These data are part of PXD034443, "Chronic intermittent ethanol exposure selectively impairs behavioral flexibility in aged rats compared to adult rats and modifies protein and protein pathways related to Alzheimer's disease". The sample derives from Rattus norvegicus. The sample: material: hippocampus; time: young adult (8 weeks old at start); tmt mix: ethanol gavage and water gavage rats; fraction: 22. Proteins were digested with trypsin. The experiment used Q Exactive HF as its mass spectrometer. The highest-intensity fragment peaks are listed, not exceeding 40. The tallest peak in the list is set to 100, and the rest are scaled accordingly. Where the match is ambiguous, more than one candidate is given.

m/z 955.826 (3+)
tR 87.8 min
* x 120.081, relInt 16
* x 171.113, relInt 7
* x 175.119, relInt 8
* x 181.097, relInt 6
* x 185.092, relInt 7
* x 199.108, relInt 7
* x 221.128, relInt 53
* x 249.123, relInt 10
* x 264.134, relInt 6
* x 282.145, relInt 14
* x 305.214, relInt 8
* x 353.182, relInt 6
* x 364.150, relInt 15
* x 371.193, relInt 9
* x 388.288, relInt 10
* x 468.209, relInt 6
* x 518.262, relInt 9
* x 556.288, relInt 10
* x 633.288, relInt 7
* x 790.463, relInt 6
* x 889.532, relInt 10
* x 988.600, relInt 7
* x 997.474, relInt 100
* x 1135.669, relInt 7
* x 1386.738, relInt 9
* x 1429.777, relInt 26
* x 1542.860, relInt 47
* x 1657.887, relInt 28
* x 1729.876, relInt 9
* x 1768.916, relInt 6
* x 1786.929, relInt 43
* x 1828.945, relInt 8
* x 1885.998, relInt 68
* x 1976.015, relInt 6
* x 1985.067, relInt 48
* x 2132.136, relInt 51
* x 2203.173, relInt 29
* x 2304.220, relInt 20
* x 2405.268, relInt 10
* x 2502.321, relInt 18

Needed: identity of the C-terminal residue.
Arginine (R)

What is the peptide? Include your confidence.
TFDPTTAFVVEDLK(+304.21)PNTEYAFR (high, 99%)

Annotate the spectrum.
{"997.474": "y8", "1885.998": "y13", "221.128": "a2", "2132.136": "y15", "1985.067": "y14", "1542.860": "y10", "1786.929": "y12", "2203.173": "y16", "1657.887": "y11", "1429.777": "y9", "2304.220": "y17", "2502.321": "y19", "120.081": "imm(F)", "364.150": "b3", "249.123": "b2", "556.288": "y4", "2405.268": "y18", "518.262": "internal PTTAF", "371.193": "internal PTTA", "305.214": "intact tag", "175.119": "y1", "199.108": "internal PT", "171.113": "internal PT-CO", "181.097": "internal PT-H2O", "790.463": "internal EDLK(+304.21)", "1768.916": "y12-H2O"}

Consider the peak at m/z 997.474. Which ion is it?
Identity of m/z 997.474: y8 - the last 8 residues (PNTEYAFR), charge 1+.

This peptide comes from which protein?
Receptor-type tyrosine-protein phosphatase S (Ptprs, Q64605), residues 559 to 580; it is shared, with other genes numbering 3.